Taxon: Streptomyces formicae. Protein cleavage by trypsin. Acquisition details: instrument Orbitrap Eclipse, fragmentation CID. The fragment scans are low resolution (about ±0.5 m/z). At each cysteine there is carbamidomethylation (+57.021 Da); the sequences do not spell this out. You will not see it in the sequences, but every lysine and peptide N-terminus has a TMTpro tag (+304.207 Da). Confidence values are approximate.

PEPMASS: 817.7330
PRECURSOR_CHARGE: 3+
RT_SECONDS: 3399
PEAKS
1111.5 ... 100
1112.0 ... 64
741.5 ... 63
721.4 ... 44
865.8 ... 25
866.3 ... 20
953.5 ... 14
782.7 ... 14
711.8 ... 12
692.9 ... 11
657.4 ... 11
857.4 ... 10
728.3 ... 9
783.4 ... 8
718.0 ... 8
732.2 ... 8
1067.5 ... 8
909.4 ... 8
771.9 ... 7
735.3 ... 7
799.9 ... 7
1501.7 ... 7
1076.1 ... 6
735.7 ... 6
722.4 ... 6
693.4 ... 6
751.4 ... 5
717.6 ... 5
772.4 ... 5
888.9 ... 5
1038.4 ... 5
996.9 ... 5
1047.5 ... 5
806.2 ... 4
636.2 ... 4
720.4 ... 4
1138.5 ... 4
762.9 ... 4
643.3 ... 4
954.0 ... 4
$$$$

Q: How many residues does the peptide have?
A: The peptide has 21 residues.

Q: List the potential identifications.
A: TVTDPWTAHAASPHESTGAPN (99%)

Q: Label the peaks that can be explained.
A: 657.4 = b9^2 or y7-H2O, 692.9 = b10^2, 718.0 = b18^3, 721.4 = b4, 722.4 = b4 iso1, 728.3 = b11^2, 741.5 = b19^3, 762.9 = b12-H2O^2, 771.9 = b12^2, 857.4 = y17-NH3^2 or y17-H2O^2, 865.8 = y17^2, 888.9 = b14^2, 909.4 = y9, 953.5 = b15^2, 996.9 = b16^2, 1047.5 = b17^2, 1067.5 = y11, 1076.1 = b18^2, 1111.5 = b19^2, 1138.5 = y12

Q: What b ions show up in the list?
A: b4, b10, b11, b12, b14, b15, b16, b17, b18 and b19.